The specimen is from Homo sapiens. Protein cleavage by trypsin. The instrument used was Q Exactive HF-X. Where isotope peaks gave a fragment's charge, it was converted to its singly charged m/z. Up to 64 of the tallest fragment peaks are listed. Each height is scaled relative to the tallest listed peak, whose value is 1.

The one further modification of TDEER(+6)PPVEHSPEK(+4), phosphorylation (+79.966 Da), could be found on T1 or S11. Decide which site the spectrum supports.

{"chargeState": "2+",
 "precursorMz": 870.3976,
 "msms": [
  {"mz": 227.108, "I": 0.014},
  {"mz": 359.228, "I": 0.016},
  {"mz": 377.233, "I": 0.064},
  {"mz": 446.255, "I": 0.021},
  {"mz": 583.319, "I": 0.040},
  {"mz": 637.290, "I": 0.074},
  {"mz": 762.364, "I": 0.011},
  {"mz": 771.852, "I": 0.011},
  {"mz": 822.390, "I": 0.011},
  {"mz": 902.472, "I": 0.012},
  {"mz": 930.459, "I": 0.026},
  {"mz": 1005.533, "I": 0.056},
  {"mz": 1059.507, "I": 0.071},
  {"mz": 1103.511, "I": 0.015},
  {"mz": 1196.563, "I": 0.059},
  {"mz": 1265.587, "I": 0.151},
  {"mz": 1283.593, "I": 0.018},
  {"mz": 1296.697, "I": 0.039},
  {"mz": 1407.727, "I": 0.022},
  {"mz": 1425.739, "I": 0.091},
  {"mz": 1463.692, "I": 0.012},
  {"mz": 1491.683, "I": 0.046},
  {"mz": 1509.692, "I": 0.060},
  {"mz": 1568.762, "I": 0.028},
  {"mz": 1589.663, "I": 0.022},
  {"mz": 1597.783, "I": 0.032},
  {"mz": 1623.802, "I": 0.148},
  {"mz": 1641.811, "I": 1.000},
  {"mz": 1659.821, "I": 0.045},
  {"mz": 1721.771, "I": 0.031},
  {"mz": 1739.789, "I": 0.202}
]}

The position is S11, as in TDEER(+6)PPVEHS(ph)PEK(+4). It is S11, and not T1, that fits b5 at 637.290, b9 at 1059.507 and b10 at 1196.563.

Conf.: 99%
Ions assigned: 359.228 -> y3-H2O; 377.233 -> y3; 446.255 -> y4-H3PO4; 583.319 -> y5-H3PO4; 637.290 -> b5; 762.364 -> y12(2+); 902.472 -> a8; 930.459 -> b8; 1005.533 -> y9-H3PO4; 1059.507 -> b9; 1103.511 -> y9; 1196.563 -> b10; 1265.587 -> b11-H3PO4; 1296.697 -> y11-H3PO4; 1425.739 -> y12-H3PO4; 1491.683 -> b13-H3PO4; 1589.663 -> b13; 1739.789 -> precursor